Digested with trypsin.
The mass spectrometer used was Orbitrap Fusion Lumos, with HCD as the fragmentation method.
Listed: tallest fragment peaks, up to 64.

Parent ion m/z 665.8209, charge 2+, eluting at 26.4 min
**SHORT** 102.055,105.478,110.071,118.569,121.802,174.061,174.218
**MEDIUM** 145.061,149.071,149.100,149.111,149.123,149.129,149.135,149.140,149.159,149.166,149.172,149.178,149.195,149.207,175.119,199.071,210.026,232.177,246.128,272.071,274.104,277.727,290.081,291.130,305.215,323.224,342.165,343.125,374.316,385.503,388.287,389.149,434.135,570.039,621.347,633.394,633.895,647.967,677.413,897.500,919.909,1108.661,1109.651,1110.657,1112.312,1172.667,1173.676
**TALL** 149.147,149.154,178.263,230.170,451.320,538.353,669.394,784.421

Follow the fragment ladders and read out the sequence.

With a charge of 2+, the precursor at m/z 665.8209 amounts to 1329.627 Da as a neutral molecule.

y-ion series, C-terminus onward, starting at 19.018 (water plus a proton):
y1 451.320: +432.302 = K(+304.21)
y2 538.353: +87.033 = S
y3 669.394: +131.041 = M
y4 784.421: +115.027 = D
y5 897.500: +113.079 = L/I
Last y ion to MH+: 433.13 = an open gap

b-ion series, N-terminus onward, starting at 1.007 (a proton):
b2 145.061: +144.054 = possibly G + S (order not shown)
b3 274.104: +129.043 = E
b4 434.135: +160.031 = C(+57.02)

The steps fix <gap 144.054>EC[Carbamidomethyl]LDMSK[TMTpro], where a mass stands for residues that they leave open. Any L could be I.

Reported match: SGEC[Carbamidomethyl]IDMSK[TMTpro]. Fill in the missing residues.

SG weighs 144.053, for the gap of 144.054.
Whole peptide: calculated 1329.623 Da, measured 1329.627.

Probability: 99%
Fragment annotation:
mz,ion
102.055,imm E
145.061,b2
274.104,b3
305.215,cleaved tag
389.149,int C[Carbamidomethyl]ID
434.135,b4
451.320,y1
538.353,y2
669.394,y3
784.421,y4
897.500,y5